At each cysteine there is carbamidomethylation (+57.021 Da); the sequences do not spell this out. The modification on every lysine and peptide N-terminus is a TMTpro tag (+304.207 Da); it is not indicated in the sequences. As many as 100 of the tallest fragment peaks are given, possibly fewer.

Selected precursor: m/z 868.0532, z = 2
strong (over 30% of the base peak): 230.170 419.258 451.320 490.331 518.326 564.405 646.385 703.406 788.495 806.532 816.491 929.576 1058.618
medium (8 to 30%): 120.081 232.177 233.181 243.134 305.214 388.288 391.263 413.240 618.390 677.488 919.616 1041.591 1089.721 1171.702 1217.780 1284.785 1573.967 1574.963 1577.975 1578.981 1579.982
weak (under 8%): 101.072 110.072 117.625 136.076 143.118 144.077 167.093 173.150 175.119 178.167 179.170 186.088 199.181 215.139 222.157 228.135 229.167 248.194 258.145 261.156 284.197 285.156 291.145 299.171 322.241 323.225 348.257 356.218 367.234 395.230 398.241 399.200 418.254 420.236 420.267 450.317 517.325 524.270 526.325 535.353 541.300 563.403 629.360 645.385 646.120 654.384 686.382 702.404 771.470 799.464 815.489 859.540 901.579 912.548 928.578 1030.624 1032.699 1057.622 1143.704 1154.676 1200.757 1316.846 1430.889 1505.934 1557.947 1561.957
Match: NVQGIIEILK [99%]
PTMs: only the fixed ones; Molecular formula: C67[13C]14H141N15[15N]4O21; Theoretical neutral mass: 1734.0901 Da; Error: +1.0 ppm; Share of listed intensity explained: 75%; Backbone bonds with an ion: 9 of 9; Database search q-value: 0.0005; Protein: Leucine-rich PPR motif-containing protein, mitochondrial (LRPPRC, P42704)
What each peak is: 101.072 imm. Q, 186.088 internal QG, 215.139 internal IE-CO, 228.135 internal VQ, 243.134 internal IE, 284.197 internal GII, 285.156 internal VQG, 299.171 internal QGI, 305.214 tag ion, 356.218 internal IIE, 391.263 a1, 398.241 internal VQGI, 413.240 internal GIIE, 419.258 b1, 451.320 y1, 490.331 a2, 518.326 b2, 564.405 y2, 618.390 a3, 629.360 b3-NH3, 646.385 b3, 677.488 y3, 686.382 b4-NH3, 703.406 b4, 788.495 a5, 799.464 b5-NH3, 806.532 y4, 816.491 b5, 859.540 p-NH3 2+, 901.579 a6, 912.548 b6-NH3, 919.616 y5, 929.576 b6, 1030.624 a7, 1032.699 y6, 1041.591 b7-NH3, 1058.618 b7, 1089.721 y7, 1143.704 a8, 1154.676 b8-NH3, 1171.702 b8, 1200.757 y8-NH3, 1217.780 y8, 1284.785 b9, 1316.846 y9

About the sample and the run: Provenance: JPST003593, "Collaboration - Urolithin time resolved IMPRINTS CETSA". Organism(s): Homo sapiens. Conditions of this sample: strain: HEK293; material: cells; fraction: 18. The protease here was trypsin. Recorded with HCD fragmentation (instrument: Q Exactive).